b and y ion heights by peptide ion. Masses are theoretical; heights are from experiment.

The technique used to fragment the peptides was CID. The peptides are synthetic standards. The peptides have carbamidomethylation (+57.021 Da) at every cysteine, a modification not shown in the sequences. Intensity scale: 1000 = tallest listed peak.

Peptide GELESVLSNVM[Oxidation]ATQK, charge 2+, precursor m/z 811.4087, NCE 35
275.17:40 = y2+
300.16:30 = b3+
376.22:140 = y3+
429.20:110 = b4+
447.26:200 = y4+
516.23:40 = b5+
594.29:340 = y5+
597.31:210 = y11++
615.30:220 = b6+
661.83:30 = y12++
693.36:210 = y6+
718.38:90 = y13++
728.38:310 = b7+
782.90:20 = y14++
894.43:1000 = y8+
929.46:50 = b9+
1007.52:840 = y9+
1028.53:180 = b10+
1106.59:110 = y10+
1175.56:160 = b11+
1193.62:170 = y11+
1246.60:130 = b12+
1322.66:20 = y12+
1347.65:70 = b13+
1475.70:60 = b14+

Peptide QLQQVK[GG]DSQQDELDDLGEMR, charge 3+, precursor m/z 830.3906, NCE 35
306.16:150 = y2+
370.21:40 = b3+
435.20:70 = y3+
474.73:10 = y8++
492.22:380 = y4+
498.27:30 = b4+
539.25:10 = y9++
585.30:30 = b9++
596.76:20 = y10++
597.34:100 = b5+
605.31:350 = y5+
649.33:30 = b10++
660.79:80 = y11++
706.84:60 = b11++
720.33:290 = y6+
724.82:60 = y12++
768.34:120 = y13++
771.36:40 = b12++
835.36:240 = y7+
839.47:30 = b6+
885.42:60 = b14++
942.93:30 = b15++
946.92:1000 = y15++
948.45:410 = y8+
954.50:40 = b7+
996.45:110 = y16++
999.47:60 = b16++
1027.98:20 = b17++
1041.53:30 = b8+
1060.48:160 = y17++
1077.49:170 = y9+
1092.51:10 = b18++
1124.51:100 = y18++
1158.03:20 = b19++
1169.59:20 = b9+
1181.05:10 = y19++
1192.52:240 = y10+
1320.57:70 = y11+
1535.66:20 = y13+

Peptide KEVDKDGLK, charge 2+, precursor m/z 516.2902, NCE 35
147.11:40 = y1+
258.14:110 = b2+
260.20:30 = y2+
280.67:10 = y5++
300.67:20 = b5++
317.22:590 = y3+
357.21:90 = b3+
358.18:40 = b6++
387.72:100 = y7++
432.25:170 = y4+
443.24:350 = b8++
452.24:570 = y8++
472.24:490 = b4+
560.34:510 = y5+
600.34:90 = b5+
675.37:240 = y6+
715.36:310 = b6+
772.38:50 = b7+
774.44:640 = y7+
885.47:560 = b8+
903.48:1000 = y8+

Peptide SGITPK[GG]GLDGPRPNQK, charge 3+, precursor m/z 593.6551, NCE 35
258.14:50 = b3+
359.19:140 = b4+
398.72:430 = y7++
456.25:20 = b5+
486.27:20 = y4+
541.29:80 = y10++
569.30:20 = b11++
647.35:40 = b12++
662.36:60 = y11++
698.38:30 = b6+
710.89:1000 = y12++
739.42:40 = y6+
752.90:70 = b14++
755.40:10 = b7+
761.41:550 = y13++
796.44:80 = y7+
816.93:30 = b15++
817.95:40 = y14++
846.46:10 = y15++
983.52:70 = b9+
1040.54:10 = b10+

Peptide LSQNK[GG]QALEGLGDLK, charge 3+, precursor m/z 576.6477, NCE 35
201.12:30 = b2+
260.20:190 = y2+
329.18:20 = b3+
343.19:30 = b5++
366.20:20 = y7++
375.22:80 = y3+
407.21:90 = b6++
422.74:150 = y8++
432.25:340 = y4+
442.73:310 = b7++
443.22:180 = b4+
458.26:50 = y9++
499.27:410 = b8++
522.29:70 = y10++
545.33:160 = y5+
563.80:300 = b9++
592.31:100 = b10++
602.35:1000 = y6+
643.36:90 = y11++
648.85:180 = b11++
677.36:40 = b12++
685.36:140 = b5+
700.38:120 = y12++
731.39:950 = y7+
734.87:330 = b13++
764.41:90 = y13++
791.42:50 = b14++
807.93:100 = y14++
813.42:120 = b6+
844.48:390 = y8+
884.46:150 = b7+
915.51:160 = y9+
997.54:50 = b8+
1043.57:10 = y10+
1126.59:10 = b9+

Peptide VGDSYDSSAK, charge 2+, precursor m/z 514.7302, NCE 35
157.10:140 = b2+
218.15:20 = y2+
272.12:260 = b3+
305.18:50 = y3+
359.16:200 = b4+
392.21:270 = y4+
436.69:60 = y8++
465.20:10 = y9++
507.24:460 = y5+
522.22:40 = b5+
637.25:120 = b6+
670.30:680 = y6+
724.28:20 = b7+
757.34:650 = y7+
872.36:1000 = y8+
882.35:30 = b9+
929.38:990 = y9+

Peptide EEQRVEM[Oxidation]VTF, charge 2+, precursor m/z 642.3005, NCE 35
259.09:10 = b2+
267.13:160 = y2+
366.20:20 = y3+
459.70:60 = b7++
509.24:170 = b8++
513.24:50 = y4+
543.25:30 = b4+
559.76:1000 = b9++
771.36:50 = b6+
918.40:60 = b7+
1017.47:280 = b8+
1118.51:30 = b9+

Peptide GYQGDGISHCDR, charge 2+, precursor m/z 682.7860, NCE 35
221.09:30 = b2+
290.15:30 = y2+
349.15:50 = b3+
394.18:20 = y6++
406.17:30 = b4+
422.69:70 = y7++
450.18:220 = y3+
458.20:10 = b9++
480.20:30 = y8++
508.71:140 = y9++
521.20:150 = b5+
572.74:240 = y10++
578.22:20 = b6+
587.24:290 = y4+
595.73:10 = b11++
654.28:60 = y11++
674.27:1000 = y5+
691.30:30 = b7+
778.34:60 = b8+
787.35:90 = y6+
844.37:790 = y7+
915.40:120 = b9+
959.40:140 = y8+
1016.42:580 = y9+
1075.43:50 = b10+
1144.48:50 = y10+
1190.45:130 = b11+

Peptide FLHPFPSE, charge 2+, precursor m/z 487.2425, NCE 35
148.06:160 = y1+
235.09:200 = y2+
261.16:180 = b2+
321.67:10 = b5++
332.15:890 = y3+
357.17:10 = y6++
370.20:160 = b6++
398.22:430 = b3+
413.71:220 = y7++
495.27:20 = b4+
576.27:310 = y5+
642.34:1000 = b5+
713.33:90 = y6+
739.39:210 = b6+
826.42:590 = b7+

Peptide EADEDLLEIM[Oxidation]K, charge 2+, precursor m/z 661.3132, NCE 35
201.09:10 = b2+
294.15:150 = y2+
407.23:300 = y3+
445.16:30 = b4+
503.76:30 = y8++
536.27:1000 = y4+
560.18:50 = b5+
561.27:40 = y9++
596.79:40 = y10++
649.36:490 = y5+
673.27:50 = b6+
762.44:210 = y6+
786.35:180 = b7+
877.47:260 = y7+
915.39:90 = b8+
1006.51:50 = y8+
1028.48:60 = b9+
1121.54:80 = y9+
1175.51:50 = b10+

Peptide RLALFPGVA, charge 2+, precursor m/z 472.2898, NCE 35
343.20:290 = y4+
378.23:20 = b7++
427.77:1000 = b8++
454.31:60 = b4+
490.27:40 = y5+
601.38:310 = b5+
755.46:50 = b7+
854.52:10 = b8+

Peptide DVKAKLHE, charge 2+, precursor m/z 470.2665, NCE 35
148.06:20 = y1+
215.10:30 = b2+
285.12:70 = y2+
343.20:20 = b3+
363.22:530 = y6++
396.74:390 = b7++
398.20:50 = y3+
412.75:1000 = y7++
414.23:70 = b4+
526.30:60 = y4+
542.33:20 = b5+
597.34:260 = y5+
655.41:30 = b6+
725.43:130 = y6+
792.47:20 = b7+

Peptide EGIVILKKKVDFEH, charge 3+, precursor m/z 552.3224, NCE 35
156.08:36 = y1+
300.16:36 = b3+
387.69:250 = y6++
432.19:143 = y3+
451.74:107 = y7++
505.34:107 = b9++
515.79:250 = y8++
572.33:393 = y9++
612.39:71 = b11++
628.87:500 = y10++
646.28:286 = y5+
678.41:1000 = y11++
734.95:143 = y12++
750.45:607 = b13++
763.46:71 = y13++
774.38:71 = y6+

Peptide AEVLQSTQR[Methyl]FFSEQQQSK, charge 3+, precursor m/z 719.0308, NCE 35
234.14:50 = y2+
300.16:220 = b3+
362.20:60 = y3+
413.24:150 = b4+
417.70:30 = y7++
490.26:130 = y4+
491.24:100 = y8++
514.28:500 = b9++
541.30:150 = b5+
564.77:20 = y9++
587.81:520 = b10++
618.32:150 = y5+
628.33:60 = b6+
649.83:170 = y10++
661.35:830 = b11++
704.86:340 = b12++
729.38:30 = b7+
747.36:180 = y6+
764.38:250 = y12++
769.39:110 = b13++
807.90:900 = y13++
833.42:130 = b14++
834.40:890 = y7+
857.44:50 = b8+
871.93:1000 = y14++
897.44:270 = b15++
928.47:830 = y15++
961.47:390 = b16++
978.00:760 = y16++
981.46:380 = y8+
1004.99:320 = b17++
1027.55:40 = b9+
1128.53:110 = y9+
1174.62:40 = b10+
1321.69:50 = b11+
1408.72:10 = b12+
1537.76:10 = b13+